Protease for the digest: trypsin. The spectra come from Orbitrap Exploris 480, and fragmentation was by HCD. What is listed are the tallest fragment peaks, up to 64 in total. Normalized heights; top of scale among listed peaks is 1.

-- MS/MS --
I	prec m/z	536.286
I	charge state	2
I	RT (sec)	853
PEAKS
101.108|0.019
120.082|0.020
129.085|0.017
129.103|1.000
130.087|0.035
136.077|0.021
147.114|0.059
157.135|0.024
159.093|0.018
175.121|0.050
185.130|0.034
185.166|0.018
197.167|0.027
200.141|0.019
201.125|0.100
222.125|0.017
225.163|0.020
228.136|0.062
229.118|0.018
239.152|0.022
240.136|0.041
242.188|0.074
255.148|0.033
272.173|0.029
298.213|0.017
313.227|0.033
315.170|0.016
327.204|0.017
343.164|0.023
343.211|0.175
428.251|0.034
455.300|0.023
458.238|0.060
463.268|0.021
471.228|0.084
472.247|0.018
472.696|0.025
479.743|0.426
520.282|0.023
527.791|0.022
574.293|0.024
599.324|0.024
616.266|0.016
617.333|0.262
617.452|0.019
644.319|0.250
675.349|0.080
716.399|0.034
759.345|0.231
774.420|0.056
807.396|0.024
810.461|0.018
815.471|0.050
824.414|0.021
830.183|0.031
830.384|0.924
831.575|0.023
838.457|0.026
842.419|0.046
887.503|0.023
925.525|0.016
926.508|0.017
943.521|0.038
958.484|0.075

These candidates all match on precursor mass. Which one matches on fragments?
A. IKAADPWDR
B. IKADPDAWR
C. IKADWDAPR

Answer: C

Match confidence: 99%
Annotated peaks:
830.384  y7
479.743  y8^2+
644.319  y5
759.345  y6
343.211  y3
471.228  y8-NH3^2+
958.484  y8
242.188  b2
458.238  y4
175.121  y1
428.251  b4
313.227  b3
255.148  y2-NH3
272.173  y2
225.163  b2-NH3
101.108  immonium K
200.141  int. KA
159.093  immonium W
315.170  int. KAD
Apparently also in the isolation window: KQVVPPFEK [z=2] - y1 147.114, b4 455.300, y4 520.282, y5 617.333, y6 716.399, y7 815.471, b8 925.525